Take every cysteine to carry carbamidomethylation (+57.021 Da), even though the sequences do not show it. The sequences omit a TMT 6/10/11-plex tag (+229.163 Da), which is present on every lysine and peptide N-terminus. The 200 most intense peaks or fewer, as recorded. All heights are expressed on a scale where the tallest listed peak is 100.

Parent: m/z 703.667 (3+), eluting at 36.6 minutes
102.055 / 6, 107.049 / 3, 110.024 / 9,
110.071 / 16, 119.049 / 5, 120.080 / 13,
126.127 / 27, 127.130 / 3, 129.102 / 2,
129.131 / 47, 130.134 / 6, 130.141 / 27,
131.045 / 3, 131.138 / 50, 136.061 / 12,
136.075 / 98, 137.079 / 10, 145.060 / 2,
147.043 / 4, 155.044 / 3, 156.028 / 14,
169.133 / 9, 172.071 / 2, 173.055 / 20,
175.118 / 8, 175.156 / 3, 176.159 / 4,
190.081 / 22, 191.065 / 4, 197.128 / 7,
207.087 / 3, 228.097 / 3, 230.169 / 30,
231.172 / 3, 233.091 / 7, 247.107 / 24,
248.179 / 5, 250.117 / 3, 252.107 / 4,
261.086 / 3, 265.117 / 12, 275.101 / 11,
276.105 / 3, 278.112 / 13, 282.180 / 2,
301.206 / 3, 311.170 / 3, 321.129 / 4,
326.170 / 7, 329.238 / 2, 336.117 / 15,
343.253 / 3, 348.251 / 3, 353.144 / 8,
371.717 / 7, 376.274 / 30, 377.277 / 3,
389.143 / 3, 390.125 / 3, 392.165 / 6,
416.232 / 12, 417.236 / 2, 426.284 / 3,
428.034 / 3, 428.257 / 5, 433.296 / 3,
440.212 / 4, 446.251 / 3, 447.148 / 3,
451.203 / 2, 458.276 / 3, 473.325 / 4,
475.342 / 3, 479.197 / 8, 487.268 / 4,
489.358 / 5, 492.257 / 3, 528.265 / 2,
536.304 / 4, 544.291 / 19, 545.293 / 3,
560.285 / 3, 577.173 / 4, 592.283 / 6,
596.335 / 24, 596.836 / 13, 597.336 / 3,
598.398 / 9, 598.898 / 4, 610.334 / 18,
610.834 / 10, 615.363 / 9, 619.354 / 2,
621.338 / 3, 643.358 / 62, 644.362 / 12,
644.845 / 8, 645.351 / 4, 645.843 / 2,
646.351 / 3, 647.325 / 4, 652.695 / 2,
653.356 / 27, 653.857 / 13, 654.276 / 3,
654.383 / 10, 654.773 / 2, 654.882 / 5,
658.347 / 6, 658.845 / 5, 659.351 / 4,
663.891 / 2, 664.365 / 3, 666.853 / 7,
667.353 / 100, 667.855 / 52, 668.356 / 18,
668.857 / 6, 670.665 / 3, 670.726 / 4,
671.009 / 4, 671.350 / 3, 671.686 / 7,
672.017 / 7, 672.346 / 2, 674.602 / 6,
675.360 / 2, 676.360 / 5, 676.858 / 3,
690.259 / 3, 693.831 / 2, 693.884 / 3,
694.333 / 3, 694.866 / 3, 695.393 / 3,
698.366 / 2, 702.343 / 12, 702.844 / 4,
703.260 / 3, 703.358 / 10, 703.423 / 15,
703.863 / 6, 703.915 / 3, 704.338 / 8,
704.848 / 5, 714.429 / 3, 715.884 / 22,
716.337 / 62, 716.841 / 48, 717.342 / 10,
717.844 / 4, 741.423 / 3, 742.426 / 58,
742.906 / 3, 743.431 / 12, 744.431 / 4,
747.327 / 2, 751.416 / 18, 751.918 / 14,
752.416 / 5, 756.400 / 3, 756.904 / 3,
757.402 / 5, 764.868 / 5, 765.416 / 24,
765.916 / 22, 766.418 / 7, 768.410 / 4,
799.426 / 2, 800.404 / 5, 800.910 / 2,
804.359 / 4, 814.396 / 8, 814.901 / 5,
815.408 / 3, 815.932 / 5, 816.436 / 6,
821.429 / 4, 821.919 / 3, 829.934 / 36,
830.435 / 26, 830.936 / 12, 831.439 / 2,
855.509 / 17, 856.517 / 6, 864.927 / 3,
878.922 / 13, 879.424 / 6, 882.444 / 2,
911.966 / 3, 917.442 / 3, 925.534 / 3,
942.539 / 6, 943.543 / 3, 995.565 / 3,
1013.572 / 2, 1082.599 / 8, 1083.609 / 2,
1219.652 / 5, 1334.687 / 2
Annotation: b12-H3PO4^2+ = 667.353, immonium Y = 136.075, b12^2+ = 716.337, b5 = 643.358, b6 = 742.426, b12-H3PO4^2+ 13C = 667.855, reporter = 131.138, b12^2+ 13C = 716.841, reporter = 129.131, b15-H3PO4^2+ = 829.934, intact tag = 230.169, reporter = 130.141, reporter = 126.127, b15-H3PO4^2+ 13C = 830.435, b14-H3PO4^2+ = 765.416, b14-H3PO4^2+ 13C = 765.916, y2 = 190.081, b13-H3PO4^2+ = 715.884, y2-NH3 = 173.055, b4 = 544.291, b12-H3PO4^2+ 13C2 = 668.356, b11-H3PO4^2+ = 610.334, b7 = 855.509, immonium H = 110.071, y3-NH3 = 336.117, int. YN = 278.112, b15^2+ = 878.922, b2 = 416.232, b6 13C = 743.431, b5 13C = 644.362, b15-H3PO4^2+ 13C2 = 830.936, b11-H3PO4^2+ 13C = 610.834, b12^2+ 13C2 = 717.342, immonium Y 13C = 137.079, a5 = 615.363, int. PV-CO = 169.133, b10-H3PO4 = 1082.599, b14^2+ = 814.396, y3 = 353.144, int. PVE = 326.170, int. PV = 197.128, b14-H3PO4^2+ 13C2 = 766.418, b12-H3PO4^2+ 13C3 = 668.857, immonium E = 102.055, b7 13C = 856.517, b15^2+ 13C = 879.424, reporter = 130.134, b8 = 942.539, b14^2+ 13C = 814.901, b11-H3PO4 = 1219.652, b13^2+ = 764.868, prec-H3PO4^3+ = 671.009, b3 = 487.268, int. NPVE = 440.212, b12^2+ 13C3 = 717.844, int. HN = 252.107, b6 13C2 = 744.431, a6 = 714.429, b4 13C = 545.293, b1 = 301.206, b14^2+ 13C2 = 815.408, int. YN-CO = 250.117, int. NPV = 311.170, intact tag 13C = 231.172, b8 13C = 943.543, b9-H2O = 995.565, reporter = 127.130, b15-H3PO4^2+ 13C3 = 831.439, b2 13C = 417.236, b10-H3PO4 13C = 1083.609, y2-H2O = 172.071, b9 = 1013.572
Best match: ADAGVVISAS(ph)HNPVEYNG, probability 95%
Elemental formula: C85[13C]4H139N23[15N]O33P; Calculated monoisotopic mass: 2107.9779 Da; Matched intensity: 64%; Backbone bonds with an ion: 14 of 17; Observed mass: 2107.979 Da

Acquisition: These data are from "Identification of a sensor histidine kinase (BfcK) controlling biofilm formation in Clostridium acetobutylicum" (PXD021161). Organism of origin: Clostridium acetobutylicum. The sample: medium: P2 fermentation medium. For digestion, trypsin was used. Spectra were recorded on Q Exactive using HCD fragmentation.